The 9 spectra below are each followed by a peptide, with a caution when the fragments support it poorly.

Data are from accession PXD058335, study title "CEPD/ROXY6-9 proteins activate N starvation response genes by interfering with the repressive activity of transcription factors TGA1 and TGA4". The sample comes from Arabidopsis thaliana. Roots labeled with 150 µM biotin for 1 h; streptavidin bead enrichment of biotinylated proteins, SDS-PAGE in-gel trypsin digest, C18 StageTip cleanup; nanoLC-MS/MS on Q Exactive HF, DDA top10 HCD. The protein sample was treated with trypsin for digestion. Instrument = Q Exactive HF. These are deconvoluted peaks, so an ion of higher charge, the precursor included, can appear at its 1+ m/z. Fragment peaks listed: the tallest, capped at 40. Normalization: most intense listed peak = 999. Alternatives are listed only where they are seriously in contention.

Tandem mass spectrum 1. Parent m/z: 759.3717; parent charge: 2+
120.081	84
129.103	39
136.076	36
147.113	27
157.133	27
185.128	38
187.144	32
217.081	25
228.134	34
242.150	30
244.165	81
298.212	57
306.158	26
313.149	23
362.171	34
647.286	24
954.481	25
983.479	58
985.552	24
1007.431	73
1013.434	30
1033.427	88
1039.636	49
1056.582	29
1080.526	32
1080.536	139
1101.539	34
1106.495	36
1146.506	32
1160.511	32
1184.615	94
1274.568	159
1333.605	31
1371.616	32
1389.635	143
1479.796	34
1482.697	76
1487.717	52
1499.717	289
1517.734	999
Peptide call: LAGISSGFFDLQPK with a potassium ion in place of a proton (+37.956 Da) (unlocalised)
Reliability: 0.40
Neutral mass: 1516.729 Da
Interpreted peaks: [(147.113, "y1"), (244.165, "y2"), (1333.605, "y12"), (185.128, "b2"), (242.150, "b3"), (1033.427, "b10"), (1146.506, "b11"), (1274.568, "b12"), (1371.616, "b13"), (129.103, "y1-H2O"), (157.133, "a2"), (120.081, "F immonium")]

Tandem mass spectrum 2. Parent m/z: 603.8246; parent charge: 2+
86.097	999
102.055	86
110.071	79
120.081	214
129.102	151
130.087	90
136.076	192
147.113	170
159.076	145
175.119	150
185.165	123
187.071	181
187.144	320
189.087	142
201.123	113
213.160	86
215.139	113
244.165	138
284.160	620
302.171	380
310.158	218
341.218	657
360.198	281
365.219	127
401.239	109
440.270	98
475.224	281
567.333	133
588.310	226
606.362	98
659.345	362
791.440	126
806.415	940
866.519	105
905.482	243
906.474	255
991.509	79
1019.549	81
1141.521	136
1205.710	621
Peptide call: TSLVFAIN(+0.98)GQR
Reliability: 0.99
Formula: C53H87N15O17 | Theoretical neutral mass: 1205.6404 Da | Explained intensity: 54% | Cleavages seen: 8 of 10 | Neutral mass: 1205.635 Da | Order not fixed by the main ion series: T1-S2, G9-Q10
Interpreted peaks: [(175.119, "y1"), (360.198, "y3"), (475.224, "y4"), (588.310, "y5"), (659.345, "y6"), (806.415, "y7"), (905.482, "y8"), (189.087, "b2"), (302.171, "b3"), (401.239, "b4"), (284.160, "b3-H2O"), (185.165, "LV-CO internal"), (201.123, "SL internal"), (213.160, "LV internal"), (86.097, "L/I immonium"), (120.081, "F immonium")]

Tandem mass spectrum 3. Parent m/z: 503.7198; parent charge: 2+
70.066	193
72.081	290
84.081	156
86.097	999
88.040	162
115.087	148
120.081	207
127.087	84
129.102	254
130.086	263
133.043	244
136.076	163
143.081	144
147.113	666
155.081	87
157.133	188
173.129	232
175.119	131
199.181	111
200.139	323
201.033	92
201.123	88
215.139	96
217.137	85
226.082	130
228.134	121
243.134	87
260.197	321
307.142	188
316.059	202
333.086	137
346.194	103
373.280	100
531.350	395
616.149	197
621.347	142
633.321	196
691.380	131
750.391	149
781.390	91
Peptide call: C(+39.99)GDC(+57.02)GTLLK
Reliability: 0.75
Neutral mass: 1005.425 Da
Interpreted peaks: [(147.113, "y1"), (260.197, "y2"), (373.280, "y3"), (531.350, "y5"), (691.380, "y6"), (346.194, "y6++"), (201.033, "b2"), (316.059, "b3"), (129.102, "y1-H2O"), (130.086, "y1-NH3"), (616.149, "b6-H2O"), (215.139, "TL internal"), (333.086, "GDC(+57.02) internal"), (84.081, "K-NH3 immonium"), (86.097, "L/I immonium"), (88.040, "D immonium"), (133.043, "C(cam) immonium")]

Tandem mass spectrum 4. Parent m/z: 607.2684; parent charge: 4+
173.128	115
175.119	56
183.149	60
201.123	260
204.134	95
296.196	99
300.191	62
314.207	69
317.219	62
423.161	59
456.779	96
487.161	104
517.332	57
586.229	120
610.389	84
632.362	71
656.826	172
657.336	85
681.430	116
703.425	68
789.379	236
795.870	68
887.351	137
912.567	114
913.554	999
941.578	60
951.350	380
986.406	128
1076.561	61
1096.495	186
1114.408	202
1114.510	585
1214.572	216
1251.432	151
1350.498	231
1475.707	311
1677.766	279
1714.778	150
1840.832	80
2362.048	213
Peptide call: unknown
Neutral mass: 2425.044 Da

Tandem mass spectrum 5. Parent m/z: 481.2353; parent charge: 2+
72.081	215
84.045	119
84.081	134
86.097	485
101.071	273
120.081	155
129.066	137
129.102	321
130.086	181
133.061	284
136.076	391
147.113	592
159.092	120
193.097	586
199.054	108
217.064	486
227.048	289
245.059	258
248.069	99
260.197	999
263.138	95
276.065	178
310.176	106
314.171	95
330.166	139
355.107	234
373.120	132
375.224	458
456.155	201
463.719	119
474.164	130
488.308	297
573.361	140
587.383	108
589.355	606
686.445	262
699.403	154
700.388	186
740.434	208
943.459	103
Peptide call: C(+39.99)TQTLDLK
Reliability: 0.75
Neutral mass: 960.456 Da
Interpreted peaks: [(147.113, "y1"), (260.197, "y2"), (375.224, "y3"), (488.308, "y4"), (589.355, "y5"), (245.059, "b2"), (373.120, "b3"), (474.164, "b4"), (129.102, "y1-H2O"), (130.086, "y1-NH3"), (699.403, "y6-H2O"), (700.388, "y6-NH3"), (227.048, "b2-H2O"), (355.107, "b3-H2O"), (456.155, "b4-H2O"), (217.064, "a2"), (330.166, "TLD internal"), (84.045, "Q-NH3 immonium"), (84.081, "K-NH3 immonium"), (86.097, "L/I immonium"), (101.071, "Q immonium")]

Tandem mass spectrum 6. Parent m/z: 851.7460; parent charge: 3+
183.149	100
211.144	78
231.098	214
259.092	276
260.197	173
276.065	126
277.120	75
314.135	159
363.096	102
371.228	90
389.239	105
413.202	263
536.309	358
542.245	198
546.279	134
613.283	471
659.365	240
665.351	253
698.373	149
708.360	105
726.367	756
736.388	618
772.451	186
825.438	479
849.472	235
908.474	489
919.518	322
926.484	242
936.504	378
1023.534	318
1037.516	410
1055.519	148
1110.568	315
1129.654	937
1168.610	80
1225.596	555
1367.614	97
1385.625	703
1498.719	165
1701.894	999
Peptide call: PSEVEALVTEIC(+57.02)DSSSIAEFELK
Reliability: 0.99
Formula: C110H177N25O42S | Theoretical neutral mass: 2552.2204 Da | Explained intensity: 73% | Cleavages seen: 19 of 22 | Neutral mass: 2552.216 Da | Order not fixed by the main ion series: P1-E3, L22-K23
Interpreted peaks: [(260.197, "y2"), (389.239, "y3"), (536.309, "y4"), (665.351, "y5"), (736.388, "y6"), (849.472, "y7"), (936.504, "y8"), (1023.534, "y9"), (1110.568, "y10"), (1225.596, "y11"), (1385.625, "y12"), (1498.719, "y13"), (314.135, "b3"), (413.202, "b4"), (542.245, "b5"), (613.283, "b6"), (726.367, "b7"), (825.438, "b8"), (926.484, "b9"), (1055.519, "b10"), (1168.610, "b11"), (371.228, "y3-H2O"), (1367.614, "y12-H2O"), (708.360, "b7-H2O"), (908.474, "b9-H2O"), (1037.516, "b10-H2O"), (698.373, "a7"), (231.098, "TE internal"), (276.065, "C(+57.02)D internal"), (277.120, "EF internal"), (363.096, "C(+57.02)DS internal")]

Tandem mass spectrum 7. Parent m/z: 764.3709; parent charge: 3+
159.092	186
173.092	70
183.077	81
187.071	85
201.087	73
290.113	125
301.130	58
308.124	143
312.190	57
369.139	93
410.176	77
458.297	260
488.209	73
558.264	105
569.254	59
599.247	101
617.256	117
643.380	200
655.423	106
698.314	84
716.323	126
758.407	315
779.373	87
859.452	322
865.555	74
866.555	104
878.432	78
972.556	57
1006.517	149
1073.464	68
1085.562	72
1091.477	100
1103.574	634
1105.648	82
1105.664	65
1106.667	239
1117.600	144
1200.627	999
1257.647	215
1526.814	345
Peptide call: EAEGFTVWNGPPFTN(+0.98)GQPTLK
Reliability: 0.99
Formula: C105H151N25O33 | Theoretical neutral mass: 2290.0906 Da | Explained intensity: 67% | Cleavages seen: 9 of 20 | Neutral mass: 2290.091 Da | Order not fixed by the main ion series: E1-A2, E3-N9, G16-Q17, P18-K21
Interpreted peaks: [(458.297, "y4"), (643.380, "y6"), (758.407, "y7"), (859.452, "y8"), (1006.517, "y9"), (1103.574, "y10"), (1200.627, "y11"), (1257.647, "y12"), (201.087, "b2"), (1091.477, "b10"), (1085.562, "y10-H2O"), (183.077, "b2-H2O"), (369.139, "b4-H2O"), (617.256, "b6-H2O"), (716.323, "b7-H2O"), (1073.464, "b10-H2O"), (173.092, "a2"), (187.071, "EG internal"), (301.130, "WN internal"), (312.190, "PTL internal"), (159.092, "W immonium")]

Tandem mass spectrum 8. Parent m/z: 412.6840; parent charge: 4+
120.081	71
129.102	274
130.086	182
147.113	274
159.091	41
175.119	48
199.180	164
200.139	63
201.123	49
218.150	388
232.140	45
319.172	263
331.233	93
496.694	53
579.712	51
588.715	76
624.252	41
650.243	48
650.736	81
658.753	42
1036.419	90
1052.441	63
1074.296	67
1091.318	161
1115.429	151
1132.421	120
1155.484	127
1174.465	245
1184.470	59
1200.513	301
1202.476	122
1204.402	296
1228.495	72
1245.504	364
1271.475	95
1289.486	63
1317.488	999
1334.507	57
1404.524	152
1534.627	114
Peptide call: LIQDWFC(+57.02)NSDIAK, carrying a calcium ion in place of two protons (+37.947 Da) at an undetermined site
Reliability: 0.90
Neutral mass: 1646.707 Da
Interpreted peaks: [(147.113, "y1"), (218.150, "y2"), (331.233, "y3"), (1534.627, "y12"), (1115.429, "b8"), (1317.488, "b10"), (129.102, "y1-H2O"), (130.086, "y1-NH3"), (200.139, "y2-H2O"), (201.123, "y2-NH3"), (1404.524, "y11-NH3"), (199.180, "a2"), (1289.486, "a10"), (120.081, "F immonium"), (159.091, "W immonium")]

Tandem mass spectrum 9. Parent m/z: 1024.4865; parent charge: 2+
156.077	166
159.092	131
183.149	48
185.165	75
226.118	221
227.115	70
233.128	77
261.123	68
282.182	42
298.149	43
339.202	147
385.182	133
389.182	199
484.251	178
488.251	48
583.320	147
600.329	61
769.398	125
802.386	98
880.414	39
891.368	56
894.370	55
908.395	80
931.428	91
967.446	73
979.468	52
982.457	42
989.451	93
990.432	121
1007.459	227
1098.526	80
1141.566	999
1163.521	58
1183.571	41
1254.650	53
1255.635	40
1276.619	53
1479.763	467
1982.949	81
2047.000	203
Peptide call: LPM(+15.99)ETFETVFALASEGC(+57.02)K selected as M+2
Reliability: 0.55
Also possible: VGDFSDDNRSGIDRSLHR selected as M+2 (confidence 0.10)
Another sequence also explains some of the peaks.
Neutral mass: 2046.958 Da (M+2 peak)
Interpreted peaks (best match): [(982.457, "y9"), (183.149, "a2")]